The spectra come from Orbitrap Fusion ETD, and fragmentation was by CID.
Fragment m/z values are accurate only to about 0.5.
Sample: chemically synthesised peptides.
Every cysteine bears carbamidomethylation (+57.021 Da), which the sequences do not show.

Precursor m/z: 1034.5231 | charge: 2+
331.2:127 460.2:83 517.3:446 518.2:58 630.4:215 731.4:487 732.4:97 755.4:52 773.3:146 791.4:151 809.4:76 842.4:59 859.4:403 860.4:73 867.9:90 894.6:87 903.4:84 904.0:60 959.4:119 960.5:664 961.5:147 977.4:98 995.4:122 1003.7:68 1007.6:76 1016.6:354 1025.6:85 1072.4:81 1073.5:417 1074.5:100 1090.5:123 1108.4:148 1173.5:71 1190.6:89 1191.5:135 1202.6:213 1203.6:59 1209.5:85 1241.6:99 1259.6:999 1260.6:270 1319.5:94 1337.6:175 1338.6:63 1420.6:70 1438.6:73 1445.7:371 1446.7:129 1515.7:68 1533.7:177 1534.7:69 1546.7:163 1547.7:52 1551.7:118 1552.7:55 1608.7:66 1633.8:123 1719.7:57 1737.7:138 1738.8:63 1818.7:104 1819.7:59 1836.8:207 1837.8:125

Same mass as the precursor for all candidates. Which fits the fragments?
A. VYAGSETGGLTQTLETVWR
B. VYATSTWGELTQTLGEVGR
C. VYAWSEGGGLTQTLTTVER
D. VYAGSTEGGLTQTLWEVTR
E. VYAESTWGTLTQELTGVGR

B - VYATSTWGELTQTLGEVGR. The counts of b and y ions that match are 6 for A, 25 for B, 3 for C, 3 for D and 14 for E.

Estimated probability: 99%
Interpreted peaks:
- 331.2: y3
- 460.2: y4
- 517.3: y5
- 518.2: y5 isotope
- 630.4: y6
- 731.4: y7
- 732.4: y7 isotope
- 791.4: b7-H2O
- 809.4: b7
- 842.4: y8-NH3
- 859.4: y8
- 860.4: y8 isotope
- 867.9: y16++
- 894.6: y17-H2O++
- 903.4: y17++
- 960.5: y9
- 961.5: y9 isotope
- 977.4: b9-H2O
- 995.4: b9
- 1025.6: p-H2O++
- 1073.5: y10
- 1074.5: y10 isotope
- 1090.5: b10-H2O
- 1108.4: b10
- 1191.5: b11-H2O
- 1202.6: y11
- 1203.6: y11 isotope
- 1209.5: b11
- 1241.6: y12-H2O
- 1259.6: y12
- 1260.6: y12 isotope
- 1319.5: b12-H2O
- 1337.6: b12
- 1338.6: b12 isotope
- 1420.6: b13-H2O
- 1438.6: b13
- 1445.7: y13
- 1446.7: y13 isotope
- 1533.7: b14-H2O
- 1546.7: y14
- 1547.7: y14 isotope
- 1551.7: b14
- 1552.7: b14 isotope
- 1608.7: b15
- 1633.8: y15
- 1719.7: b16-H2O
- 1737.7: b16
- 1738.8: b16 isotope
- 1836.8: b17
- 1837.8: b17 isotope